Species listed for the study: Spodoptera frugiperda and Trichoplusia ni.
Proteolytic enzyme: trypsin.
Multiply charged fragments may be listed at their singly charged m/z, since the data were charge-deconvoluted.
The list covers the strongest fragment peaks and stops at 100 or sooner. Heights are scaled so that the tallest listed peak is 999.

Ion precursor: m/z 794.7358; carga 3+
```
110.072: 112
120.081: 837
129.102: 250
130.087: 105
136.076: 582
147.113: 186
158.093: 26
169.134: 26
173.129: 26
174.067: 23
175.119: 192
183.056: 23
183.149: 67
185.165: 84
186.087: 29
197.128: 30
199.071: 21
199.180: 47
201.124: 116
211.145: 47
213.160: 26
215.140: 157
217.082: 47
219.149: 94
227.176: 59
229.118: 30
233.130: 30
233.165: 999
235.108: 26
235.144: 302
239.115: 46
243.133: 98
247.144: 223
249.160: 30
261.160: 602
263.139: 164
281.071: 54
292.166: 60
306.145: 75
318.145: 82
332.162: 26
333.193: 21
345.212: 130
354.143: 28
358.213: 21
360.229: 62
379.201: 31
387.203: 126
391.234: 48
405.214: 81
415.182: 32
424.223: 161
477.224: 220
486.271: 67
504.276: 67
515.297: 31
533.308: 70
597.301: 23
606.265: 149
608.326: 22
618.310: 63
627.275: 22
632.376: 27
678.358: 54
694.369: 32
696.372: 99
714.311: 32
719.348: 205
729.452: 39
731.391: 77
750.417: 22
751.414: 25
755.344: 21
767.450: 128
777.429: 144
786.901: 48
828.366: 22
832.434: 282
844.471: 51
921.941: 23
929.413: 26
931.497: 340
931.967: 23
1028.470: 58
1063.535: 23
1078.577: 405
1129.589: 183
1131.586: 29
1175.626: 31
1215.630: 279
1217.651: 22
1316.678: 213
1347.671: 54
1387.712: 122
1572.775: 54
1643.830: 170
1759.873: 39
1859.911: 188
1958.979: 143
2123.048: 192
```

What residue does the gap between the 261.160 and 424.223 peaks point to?
The difference is 163.063, which corresponds to tyrosine (Y), residue mass 163.063.

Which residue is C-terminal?
Arginine, R.

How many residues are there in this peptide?
Length: 21 residues.

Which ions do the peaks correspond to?
m/z 175.119: y1
m/z 477.224: y4
m/z 239.115: y4++
m/z 606.265: y5
m/z 719.348: y6
m/z 832.434: y7
m/z 931.497: y8
m/z 1078.577: y9
m/z 1215.630: y10
m/z 608.326: y10++
m/z 1316.678: y11
m/z 1387.712: y12
m/z 786.901: y14++
m/z 1643.830: y15
m/z 1859.911: y17
m/z 1958.979: y18
m/z 261.160: b2
m/z 424.223: b3
m/z 158.093: y1-NH3
m/z 921.941: y17-NH3++
m/z 233.165: a2
m/z 173.129: internal VT-CO
m/z 185.165: internal VI-CO
m/z 186.087: internal GQ
m/z 199.071: internal TD-H2O
m/z 199.180: internal II-CO
m/z 201.124: internal VT
m/z 213.160: internal VI
m/z 215.140: internal IE-CO
m/z 217.082: internal TD
m/z 219.149: internal FV-CO
m/z 227.176: internal II
m/z 235.144: internal YV-CO
m/z 243.133: internal IE
m/z 247.144: internal FV
m/z 263.139: internal YV
m/z 360.229: internal FVI
m/z 110.072: H immonium
m/z 120.081: F immonium
m/z 136.076: Y immonium

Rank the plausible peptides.
FIYVTDAGQATHFVIIEAC[Carbamidomethyl]AR
ID confidence: confident, 99%

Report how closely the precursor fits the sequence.
We calculate m/z 794.7352, so the error is +0.7 ppm.

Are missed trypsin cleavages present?
Count: 0.

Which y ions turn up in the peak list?
y1, y4, y5, y6, y7, y8, y9, y10, y11, y12, y14, y15, y17 and y18.